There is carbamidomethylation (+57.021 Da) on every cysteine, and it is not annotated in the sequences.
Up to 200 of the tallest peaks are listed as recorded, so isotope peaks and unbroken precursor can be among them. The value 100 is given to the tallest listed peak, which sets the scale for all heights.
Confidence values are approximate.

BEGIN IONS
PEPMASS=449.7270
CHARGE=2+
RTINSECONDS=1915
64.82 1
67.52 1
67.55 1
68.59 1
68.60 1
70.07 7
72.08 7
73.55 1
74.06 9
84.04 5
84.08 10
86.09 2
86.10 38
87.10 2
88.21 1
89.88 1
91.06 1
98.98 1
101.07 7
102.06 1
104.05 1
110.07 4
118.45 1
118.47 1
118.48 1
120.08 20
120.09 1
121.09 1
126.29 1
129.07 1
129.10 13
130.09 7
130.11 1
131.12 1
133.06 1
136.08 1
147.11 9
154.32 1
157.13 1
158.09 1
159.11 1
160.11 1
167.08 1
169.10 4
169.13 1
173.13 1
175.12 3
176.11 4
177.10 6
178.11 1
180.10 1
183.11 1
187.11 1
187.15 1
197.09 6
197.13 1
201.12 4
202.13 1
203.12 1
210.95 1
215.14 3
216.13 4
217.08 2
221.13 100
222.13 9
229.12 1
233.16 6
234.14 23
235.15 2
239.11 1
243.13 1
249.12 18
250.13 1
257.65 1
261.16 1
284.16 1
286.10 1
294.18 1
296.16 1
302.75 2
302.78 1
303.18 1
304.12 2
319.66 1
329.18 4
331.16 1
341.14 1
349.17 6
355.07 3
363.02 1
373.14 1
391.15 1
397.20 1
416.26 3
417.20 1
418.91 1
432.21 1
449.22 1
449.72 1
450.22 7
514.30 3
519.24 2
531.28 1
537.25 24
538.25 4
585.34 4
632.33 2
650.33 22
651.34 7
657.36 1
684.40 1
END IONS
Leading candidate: TFISTDSK, probability 0.90
Elemental formula: C39H63N9O15 | Monoisotopic mass: 897.4444 Da | Error: -5.5 ppm | Cleavages seen: 5 of 7 | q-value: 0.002 | Protein match: Phosphoenolpyruvate carboxykinase [GTP] (Pepck2, Q7JXB5) | Organism: Drosophila melanogaster | Neutral mass: 897.439 Da | Order not fixed by the main ion series: T1-F2, S4-T5
Assignments: 147.11 y1 +K, 234.14 y2 +S, 349.17 y3 +D, 537.25 y5 +ST, 650.33 y6 +I, 249.12 b2 +TF, 129.10 y1-H2O, 130.09 y1-NH3, 216.13 y2-H2O, 331.16 y3-H2O, 432.21 y4-H2O, 519.24 y5-H2O, 74.06 a1, 221.13 a2, 173.13 int(IS-CO), 183.11 int(IS-H2O), 201.12 int(IS), 217.08 int(TD), 233.16 int(FI-CO), 261.16 int(FI), 286.10 int(STD-H2O), 304.12 int(STD), 391.15 int(STDS), 417.20 int(ISTD), 84.08 imm K-NH3, 86.10 imm L/I, 120.08 imm F, 87.10 imm L/I isotope, 121.09 imm F isotope, 130.11 y1-H2O isotope, 202.13 int(IS) isotope, 222.13 a2 isotope, 235.15 y2 isotope, 250.13 b2 isotope, 538.25 y5 isotope, 651.34 y6 isotope

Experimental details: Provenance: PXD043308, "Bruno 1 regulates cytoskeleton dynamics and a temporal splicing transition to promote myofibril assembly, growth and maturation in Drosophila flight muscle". In terms of species, the sample is from Drosophila melanogaster. Dissected flight muscle (30 flies per sample) processed with iST kit (trypsin); peptides separated on 25 cm C18 nanoLC column, 100 min gradient; Q Exactive HF, data-dependent top-10 acquisition, label-free. Sample conditions: material: flight muscle. The proteins underwent trypsin digestion. Instrument: Q Exactive HF, HCD.